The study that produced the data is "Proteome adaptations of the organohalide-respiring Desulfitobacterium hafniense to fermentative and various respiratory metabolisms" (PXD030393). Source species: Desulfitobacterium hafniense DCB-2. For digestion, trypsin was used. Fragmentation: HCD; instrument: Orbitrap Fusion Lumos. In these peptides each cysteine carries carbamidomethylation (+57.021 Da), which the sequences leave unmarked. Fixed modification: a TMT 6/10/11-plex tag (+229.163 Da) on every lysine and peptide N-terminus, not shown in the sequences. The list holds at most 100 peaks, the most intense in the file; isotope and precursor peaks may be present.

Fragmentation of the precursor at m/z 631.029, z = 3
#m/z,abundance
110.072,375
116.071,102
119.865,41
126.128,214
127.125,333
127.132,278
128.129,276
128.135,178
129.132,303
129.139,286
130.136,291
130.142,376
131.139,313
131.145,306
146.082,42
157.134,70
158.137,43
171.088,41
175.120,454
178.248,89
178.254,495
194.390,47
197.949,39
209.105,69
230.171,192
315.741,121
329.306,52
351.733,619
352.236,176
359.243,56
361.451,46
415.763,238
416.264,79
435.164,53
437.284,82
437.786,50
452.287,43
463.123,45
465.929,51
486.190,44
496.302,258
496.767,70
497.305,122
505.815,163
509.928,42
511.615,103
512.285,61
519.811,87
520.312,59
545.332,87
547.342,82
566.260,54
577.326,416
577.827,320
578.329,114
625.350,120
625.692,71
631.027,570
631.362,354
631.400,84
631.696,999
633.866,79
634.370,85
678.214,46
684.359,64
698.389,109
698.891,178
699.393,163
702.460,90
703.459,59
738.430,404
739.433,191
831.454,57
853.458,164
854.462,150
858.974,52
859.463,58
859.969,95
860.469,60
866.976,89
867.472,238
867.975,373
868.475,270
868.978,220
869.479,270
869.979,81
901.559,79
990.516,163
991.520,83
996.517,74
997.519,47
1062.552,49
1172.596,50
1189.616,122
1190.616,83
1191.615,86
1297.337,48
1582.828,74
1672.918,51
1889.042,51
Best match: KDQAHDLEHALR (confidence 99%)
Formula: C76[13C]8H137N23[15N]2O24
Share of listed intensity explained: 64%
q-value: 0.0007
From protein: Metal dependent phosphohydrolase (Dhaf_3045, B8G007)
Residues: 23-34
Organism: Desulfitobacterium hafniense
Stretches of unproven order: K1-D2, A10-L11
Peak annotations: [(110.07, "H immonium"), (126.13, "reporter ion"), (127.13, "reporter ion"), (127.13, "reporter ion"), (128.13, "reporter ion"), (128.14, "reporter ion"), (129.13, "reporter ion"), (129.14, "reporter ion"), (130.14, "reporter ion"), (130.14, "reporter ion"), (131.14, "reporter ion"), (131.15, "reporter ion"), (175.12, "y1"), (209.11, "int. AH"), (230.17, "cleaved tag"), (351.73, "b2++"), (352.24, "b2++ isotope"), (359.24, "y3"), (415.76, "b3++"), (416.26, "b3++ isotope"), (496.30, "y4"), (497.31, "y4 isotope"), (519.81, "b5++"), (520.31, "b5++ isotope"), (577.33, "b6++"), (577.83, "b6++ isotope"), (578.33, "b6++ 2nd isotope"), (625.35, "y5"), (631.03, "prec+++"), (631.36, "prec+++ isotope"), (633.87, "b7++"), (634.37, "b7++ isotope"), (698.39, "b8++"), (698.89, "b8++ isotope"), (699.39, "b8++ 2nd isotope"), (702.46, "b2"), (703.46, "b2 isotope"), (738.43, "y6"), (739.43, "y6 isotope"), (853.46, "y7"), (854.46, "y7 isotope"), (858.97, "b11++"), (901.56, "b4"), (990.52, "y8"), (991.52, "y8 isotope"), (1172.60, "y10-NH3"), (1189.62, "y10"), (1190.62, "y10 isotope"), (1191.62, "y10 2nd isotope")]